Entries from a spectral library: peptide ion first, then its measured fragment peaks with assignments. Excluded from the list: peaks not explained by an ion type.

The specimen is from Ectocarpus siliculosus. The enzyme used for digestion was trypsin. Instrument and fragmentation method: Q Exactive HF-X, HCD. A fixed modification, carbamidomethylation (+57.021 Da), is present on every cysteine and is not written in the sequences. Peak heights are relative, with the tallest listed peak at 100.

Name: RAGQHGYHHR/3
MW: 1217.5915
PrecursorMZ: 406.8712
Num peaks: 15
110.072 100 Imm-H
136.076 9 Imm-Y
175.120 48 y1
225.123 15 y3 2+
275.646 23 b5 2+
304.158 24 b6 2+
312.178 21 y2
335.165 10 y5 2+
385.234 17 a4
401.202 15 precursor-NH3 3+
403.693 7 y6 2+
413.226 41 b4
449.237 20 y3
612.303 12 y4
669.324 26 y5
Assignment confidence: near certain, 99%